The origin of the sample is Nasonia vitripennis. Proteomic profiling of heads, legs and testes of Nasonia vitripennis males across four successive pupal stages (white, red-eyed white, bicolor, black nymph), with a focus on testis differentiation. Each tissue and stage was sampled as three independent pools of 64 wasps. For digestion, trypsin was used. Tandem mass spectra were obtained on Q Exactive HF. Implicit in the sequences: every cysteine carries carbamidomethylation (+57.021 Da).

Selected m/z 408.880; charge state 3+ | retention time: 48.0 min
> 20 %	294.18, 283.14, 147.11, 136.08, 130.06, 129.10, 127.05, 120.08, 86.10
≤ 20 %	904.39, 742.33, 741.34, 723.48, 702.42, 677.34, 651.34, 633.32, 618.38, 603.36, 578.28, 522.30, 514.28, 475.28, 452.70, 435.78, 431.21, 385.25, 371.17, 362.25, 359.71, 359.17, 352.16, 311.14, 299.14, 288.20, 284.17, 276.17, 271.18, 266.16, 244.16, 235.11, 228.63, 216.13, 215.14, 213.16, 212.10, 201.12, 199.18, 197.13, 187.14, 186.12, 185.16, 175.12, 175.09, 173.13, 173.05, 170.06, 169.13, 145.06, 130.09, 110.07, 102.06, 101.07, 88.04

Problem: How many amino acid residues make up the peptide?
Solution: It contains 10 residues.

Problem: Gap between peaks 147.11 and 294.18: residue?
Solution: They sit 147.07 apart, and that matches phenylalanine (F) (residue mass 147.07).

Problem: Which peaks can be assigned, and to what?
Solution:
y1+ +K: 147.11
y2+ +F: 294.18
y4+ +ID: 522.30
y5+ +E: 651.34
b2+ +SK: 216.13
y1-H2O+: 129.10
y1-NH3+: 130.09
y2-H2O+: 276.17
y5-H2O+: 633.32
int PNF: 359.17
immonium L/I: 86.10
immonium D: 88.04
immonium E: 102.06
immonium F: 120.08

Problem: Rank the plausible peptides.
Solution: SKPNFEIDFK
Conf.: near certain, 99%
Competing matches: n/a
Likely interfering peptide: GDFYYFM[Oxidation]HK, 3+, precursor 408.51. Ions: b2+ 173.05, y3+ 431.21, y4+ 578.28, y5+ 741.34, y6+ 904.39